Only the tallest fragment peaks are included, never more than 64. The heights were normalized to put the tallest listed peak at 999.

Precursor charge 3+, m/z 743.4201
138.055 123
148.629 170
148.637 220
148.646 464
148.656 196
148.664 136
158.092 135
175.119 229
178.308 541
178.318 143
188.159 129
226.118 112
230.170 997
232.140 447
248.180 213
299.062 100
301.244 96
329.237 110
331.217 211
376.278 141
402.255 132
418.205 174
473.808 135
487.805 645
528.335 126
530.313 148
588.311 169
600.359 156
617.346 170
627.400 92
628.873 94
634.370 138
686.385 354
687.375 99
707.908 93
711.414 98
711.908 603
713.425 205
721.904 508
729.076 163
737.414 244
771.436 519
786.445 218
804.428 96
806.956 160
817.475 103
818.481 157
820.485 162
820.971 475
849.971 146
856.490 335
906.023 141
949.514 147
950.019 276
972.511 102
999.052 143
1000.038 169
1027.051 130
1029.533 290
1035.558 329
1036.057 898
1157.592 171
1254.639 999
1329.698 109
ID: (+229.16)-TAQSK(+229.16)PQGGEVVAVGEGR - confident, 99%
PTMs: a TMT 6/10/11-plex tag on the N-terminus and a TMT 6/10/11-plex tag on K5 | Precursor error: +2.6 ppm | Share of listed intensity explained: 55% | Bond coverage: 15 of 17 | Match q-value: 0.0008 | Precursor neutral mass: 2227.238 Da | Cleavage: one end was not made by the enzyme | Order taken from the database: G9-E10, G15-E16
Fragment ions:
mz,ion
1254.639,y13
230.170,intact tag
487.805,b5++
771.436,b11++
721.904,b10++
820.971,b12++
232.140,y2
856.490,b13++
1029.533,y11
950.019,y17++ 13C
737.414,p-H2O+++
175.119,y1
786.445,y8
331.217,b1
418.205,y4
1157.592,y12
617.346,b4
588.311,y6
600.359,b7++
530.313,b3
949.514,y17++
849.971,y15++
999.052,b16++
906.023,b14++
158.092,y1-NH3
402.255,b2
226.118,int(PQ)
972.511,y10
687.375,y7
628.873,b8++

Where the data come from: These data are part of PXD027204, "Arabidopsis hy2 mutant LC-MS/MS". Derived from Arabidopsis thaliana. Enzyme used for proteolysis: trypsin. The mass spectrometer used was Orbitrap Fusion Lumos, with HCD as the fragmentation method.